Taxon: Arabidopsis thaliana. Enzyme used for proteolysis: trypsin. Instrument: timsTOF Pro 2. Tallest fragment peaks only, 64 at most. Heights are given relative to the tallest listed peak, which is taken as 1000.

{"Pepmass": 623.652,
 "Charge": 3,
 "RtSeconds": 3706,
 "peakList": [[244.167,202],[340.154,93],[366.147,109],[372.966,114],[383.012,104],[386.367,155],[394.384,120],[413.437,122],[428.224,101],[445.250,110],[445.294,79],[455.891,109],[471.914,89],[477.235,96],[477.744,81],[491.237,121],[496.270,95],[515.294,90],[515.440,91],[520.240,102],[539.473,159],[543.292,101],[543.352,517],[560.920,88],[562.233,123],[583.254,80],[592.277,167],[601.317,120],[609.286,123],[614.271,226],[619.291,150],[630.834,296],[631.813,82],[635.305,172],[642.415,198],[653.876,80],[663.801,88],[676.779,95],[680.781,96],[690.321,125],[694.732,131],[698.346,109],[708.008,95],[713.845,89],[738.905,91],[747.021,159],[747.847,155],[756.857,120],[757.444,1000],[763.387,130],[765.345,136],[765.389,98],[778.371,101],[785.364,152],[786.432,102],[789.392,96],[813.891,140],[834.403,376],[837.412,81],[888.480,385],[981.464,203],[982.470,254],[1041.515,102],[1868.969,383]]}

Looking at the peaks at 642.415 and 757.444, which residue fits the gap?
The residue matching the gap of 115.029 is aspartate (D), residue mass 115.027.

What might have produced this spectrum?
TDKTYPAGFMDVVSIPK (99%)

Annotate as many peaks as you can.
mz,ion
244.167,y2
491.237,b9²⁺
543.352,y5
609.286,b5
614.271,b11²⁺
630.834,y12²⁺
642.415,y6
663.801,b12²⁺
747.847,b14-H2O²⁺
756.857,b14²⁺
757.444,y7
834.403,b8
888.480,y8
981.464,b9

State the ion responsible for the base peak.
The ion y7 accounts for m/z 757.444: the last 7 residues (DVVSIPK), charge 1+.